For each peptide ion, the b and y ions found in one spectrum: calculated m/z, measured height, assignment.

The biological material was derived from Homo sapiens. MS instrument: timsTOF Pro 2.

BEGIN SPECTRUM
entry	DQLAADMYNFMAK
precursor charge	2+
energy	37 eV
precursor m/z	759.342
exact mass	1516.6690
m/z & Intensity & Annotation \\
218.150 & 41 & y2 \\
244.093 & 11 & b2 \\
349.190 & 19 & y3 \\
357.177 & 100 & b3 \\
428.214 & 35 & b4 \\
496.259 & 29 & y4 \\
499.251 & 25 & b5 \\
610.302 & 42 & y5 \\
614.278 & 21 & b6 \\
745.319 & 12 & b7 \\
773.365 & 53 & y6 \\
904.406 & 32 & y7 \\
1019.432 & 33 & y8 \\
1090.470 & 28 & y9 \\
1161.507 & 57 & y10 \\
1169.493 & 9 & b10 \\
1274.591 & 25 & y11 \\
END SPECTRUM

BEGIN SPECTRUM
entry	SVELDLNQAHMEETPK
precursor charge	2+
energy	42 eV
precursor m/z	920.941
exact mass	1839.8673
m/z & Intensity & Annotation \\
316.150 & 37 & b3 \\
345.213 & 54 & y3 \\
429.234 & 43 & b4 \\
474.256 & 47 & y4 \\
544.261 & 100 & b5 \\
603.298 & 78 & y5 \\
657.345 & 42 & b6 \\
734.339 & 47 & y6 \\
871.398 & 17 & y7 \\
899.447 & 60 & b8 \\
942.435 & 39 & y8 \\
970.484 & 56 & b9 \\
1070.494 & 32 & y9 \\
1184.536 & 42 & y10 \\
1238.583 & 60 & b11 \\
1297.620 & 43 & y11 \\
1367.626 & 22 & b12 \\
1412.647 & 9 & y12 \\
1525.732 & 54 & y13 \\
END SPECTRUM

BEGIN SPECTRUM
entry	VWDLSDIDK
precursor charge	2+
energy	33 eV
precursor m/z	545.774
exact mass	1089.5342
m/z & Intensity & Annotation \\
262.140 & 54 & y2 \\
375.224 & 48 & y3 \\
401.182 & 39 & b3 \\
490.251 & 39 & y4 \\
577.283 & 67 & y5 \\
690.367 & 31 & y6 \\
805.394 & 100 & y7 \\
991.473 & 24 & y8 \\
END SPECTRUM

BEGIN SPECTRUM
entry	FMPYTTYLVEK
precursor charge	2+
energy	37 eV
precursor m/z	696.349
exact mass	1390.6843
m/z & Intensity & Annotation \\
279.116 & 56 & b2 \\
375.224 & 100 & y3 \\
651.371 & 22 & y5 \\
752.419 & 84 & y6 \\
853.467 & 77 & y7 \\
1016.530 & 10 & y8 \\
1113.583 & 100 & y9 \\
END SPECTRUM

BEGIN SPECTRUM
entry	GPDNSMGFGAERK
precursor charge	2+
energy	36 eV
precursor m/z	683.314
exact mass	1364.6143
m/z & Intensity & Annotation \\
270.108 & 99 & b3 \\
384.151 & 87 & b4 \\
432.257 & 11 & y3 \\
471.183 & 73 & b5 \\
503.294 & 62 & y4 \\
560.315 & 28 & y5 \\
659.245 & 29 & b7 \\
707.383 & 46 & y6 \\
764.405 & 84 & y7 \\
895.445 & 92 & y8 \\
982.477 & 81 & y9 \\
1211.547 & 100 & y11 \\
END SPECTRUM

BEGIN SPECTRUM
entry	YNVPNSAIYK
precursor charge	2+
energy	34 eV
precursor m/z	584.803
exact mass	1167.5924
m/z & Intensity & Annotation \\
278.114 & 33 & b2 \\
494.297 & 57 & y4 \\
581.329 & 54 & y5 \\
746.347 & 62 & b7 \\
792.425 & 100 & y7 \\
891.493 & 56 & y8 \\
END SPECTRUM

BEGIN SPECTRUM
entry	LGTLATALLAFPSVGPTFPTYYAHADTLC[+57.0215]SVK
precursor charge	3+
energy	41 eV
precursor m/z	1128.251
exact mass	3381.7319
m/z & Intensity & Annotation \\
628.366 & 53 & b7 \\
741.451 & 100 & b8 \\
854.535 & 26 & b9 \\
925.572 & 58 & b10 \\
1014.480 & 80 & y18++ \\
1072.640 & 72 & b11 \\
1156.057 & 69 & y21++ \\
1229.591 & 90 & y22++ \\
1265.110 & 77 & y23++ \\
END SPECTRUM

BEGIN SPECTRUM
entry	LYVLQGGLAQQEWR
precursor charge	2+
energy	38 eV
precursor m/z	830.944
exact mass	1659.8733
m/z & Intensity & Annotation \\
277.155 & 53 & b2 \\
361.198 & 33 & y2 \\
376.223 & 88 & b3 \\
489.307 & 10 & b4 \\
490.241 & 36 & y3 \\
617.366 & 38 & b5 \\
618.299 & 28 & y4 \\
674.387 & 19 & b6 \\
731.409 & 8 & b7 \\
746.358 & 11 & y5 \\
817.395 & 15 & y6 \\
844.493 & 12 & b8 \\
930.479 & 60 & y7 \\
987.501 & 40 & y8 \\
1043.588 & 14 & b10 \\
1044.522 & 100 & y9 \\
1172.581 & 49 & y10 \\
1285.665 & 27 & y11 \\
1300.690 & 15 & b12 \\
1384.733 & 4 & y12 \\
END SPECTRUM

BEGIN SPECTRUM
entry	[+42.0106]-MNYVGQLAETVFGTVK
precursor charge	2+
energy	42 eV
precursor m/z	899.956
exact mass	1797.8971
m/z & Intensity & Annotation \\
404.250 & 82 & y4 \\
550.233 & 93 & b4 \\
650.387 & 88 & y6 \\
951.515 & 91 & y9 \\
1064.599 & 38 & y10 \\
1249.679 & 100 & y12 \\
1348.747 & 66 & y13 \\
END SPECTRUM

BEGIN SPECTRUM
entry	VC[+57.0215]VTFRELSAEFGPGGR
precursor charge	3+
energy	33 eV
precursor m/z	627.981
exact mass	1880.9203
m/z & Intensity & Annotation \\
260.106 & 86 & b2 \\
711.860 & 91 & y13++ \\
720.353 & 67 & b12++ \\
891.933 & 100 & y16++ \\
892.435 & 89 & b7 \\
1163.588 & 24 & b10 \\
END SPECTRUM

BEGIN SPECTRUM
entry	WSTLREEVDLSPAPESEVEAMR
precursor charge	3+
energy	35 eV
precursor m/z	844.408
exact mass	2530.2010
m/z & Intensity & Annotation \\
377.197 & 45 & y3 \\
451.722 & 31 & b7++ \\
501.256 & 36 & b8++ \\
506.239 & 48 & y4 \\
524.242 & 86 & y9++ \\
558.770 & 45 & b9++ \\
559.761 & 31 & y10++ \\
605.308 & 35 & y5 \\
608.287 & 100 & y11++ \\
615.312 & 49 & b10++ \\
651.803 & 51 & y12++ \\
658.828 & 40 & b11++ \\
707.354 & 64 & b12++ \\
708.345 & 49 & y13++ \\
734.350 & 36 & y6 \\
742.873 & 34 & b13++ \\
791.399 & 41 & b14++ \\
821.382 & 22 & y7 \\
899.436 & 30 & b16++ \\
902.437 & 38 & b7 \\
944.436 & 19 & y17++ \\
950.425 & 26 & y8 \\
1001.505 & 13 & b8 \\
1047.478 & 60 & y9 \\
1078.013 & 14 & b19++ \\
1116.532 & 22 & b9 \\
1118.515 & 17 & y10 \\
1129.552 & 51 & y20++ \\
1173.068 & 44 & y21++ \\
1215.567 & 15 & y11 \\
1229.616 & 28 & b10 \\
1302.599 & 28 & y12 \\
1316.648 & 45 & b11 \\
1484.738 & 19 & b13 \\
1530.710 & 19 & y14 \\
END SPECTRUM

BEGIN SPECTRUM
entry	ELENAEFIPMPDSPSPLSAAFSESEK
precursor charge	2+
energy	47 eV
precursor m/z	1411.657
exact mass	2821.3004
m/z & Intensity & Annotation \\
363.187 & 69 & y3 \\
579.262 & 77 & y5 \\
726.330 & 74 & y6 \\
833.368 & 26 & b7 \\
946.452 & 100 & b8 \\
1165.573 & 15 & y11 \\
1174.545 & 27 & b10 \\
1648.770 & 43 & y16 \\
END SPECTRUM

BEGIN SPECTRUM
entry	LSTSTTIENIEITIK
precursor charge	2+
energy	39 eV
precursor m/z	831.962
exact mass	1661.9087
m/z & Intensity & Annotation \\
361.245 & 85 & y3 \\
474.329 & 54 & y4 \\
490.251 & 69 & b5 \\
603.371 & 74 & y5 \\
704.383 & 32 & b7 \\
830.498 & 100 & y7 \\
833.425 & 24 & b8 \\
947.468 & 24 & b9 \\
959.541 & 55 & y8 \\
1072.625 & 55 & y9 \\
1173.672 & 60 & y10 \\
1189.595 & 21 & b11 \\
1274.720 & 92 & y11 \\
1361.752 & 46 & y12 \\
1462.800 & 15 & y13 \\
END SPECTRUM

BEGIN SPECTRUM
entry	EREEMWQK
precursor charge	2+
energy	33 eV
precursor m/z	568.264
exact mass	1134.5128
m/z & Intensity & Annotation \\
415.194 & 84 & b3 \\
544.236 & 78 & b4 \\
592.291 & 51 & y4 \\
675.277 & 90 & b5 \\
861.356 & 100 & b6 \\
989.415 & 39 & b7 \\
END SPECTRUM